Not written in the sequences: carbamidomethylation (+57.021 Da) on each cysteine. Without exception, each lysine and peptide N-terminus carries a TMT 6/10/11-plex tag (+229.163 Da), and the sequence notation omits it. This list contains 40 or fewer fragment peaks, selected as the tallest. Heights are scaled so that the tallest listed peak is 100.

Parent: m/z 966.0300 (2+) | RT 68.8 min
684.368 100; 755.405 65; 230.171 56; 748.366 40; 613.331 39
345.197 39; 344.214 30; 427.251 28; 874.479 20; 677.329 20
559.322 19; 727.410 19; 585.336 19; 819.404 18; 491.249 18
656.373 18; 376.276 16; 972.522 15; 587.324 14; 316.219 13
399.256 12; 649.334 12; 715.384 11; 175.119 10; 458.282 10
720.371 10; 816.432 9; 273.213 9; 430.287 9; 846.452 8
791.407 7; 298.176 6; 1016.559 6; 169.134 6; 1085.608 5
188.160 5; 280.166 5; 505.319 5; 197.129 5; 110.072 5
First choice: DIEQTVGLPVTLTCR (almost certain)
Mods: only the fixed ones | Calculated monoisotopic mass: 1930.0397 Da | Backbone bonds with an ion: 9 of 14 | Species: Mus musculus
Ion assignments:
684.368 100 "n/a"; 755.405 65 "n/a"; 230.171 56 "tag ion"; 748.366 40 "n/a"; 613.331 39 "n/a"
345.197 39 "b1"; 344.214 30 "n/a"; 427.251 28 "n/a"; 874.479 20 "n/a"; 677.329 20 "n/a"
559.322 19 "n/a"; 727.410 19 "n/a"; 585.336 19 "n/a"; 819.404 18 "n/a"; 491.249 18 "n/a"
656.373 18 "n/a"; 376.276 16 "n/a"; 972.522 15 "b7"; 587.324 14 "b3"; 316.219 13 "n/a"
399.256 12 "n/a"; 649.334 12 "n/a"; 715.384 11 "b4"; 175.119 10 "y1"; 458.282 10 "b2"
720.371 10 "n/a"; 816.432 9 "b5"; 273.213 9 "n/a"; 430.287 9 "a2"; 846.452 8 "y7"
791.407 7 "n/a"; 298.176 6 "PVT internal"; 1016.559 6 "y9"; 169.134 6 "n/a"; 1085.608 5 "b8"
188.160 5 "n/a"; 280.166 5 "PVT-H2O internal"; 505.319 5 "n/a"; 197.129 5 "n/a"; 110.072 5 "n/a"

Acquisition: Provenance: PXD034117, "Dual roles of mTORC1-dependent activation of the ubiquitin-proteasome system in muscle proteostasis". Organism: Mus musculus. Conditions of this sample: material: skeletal muscle. Enzyme: trypsin. Data acquired on Q Exactive HF.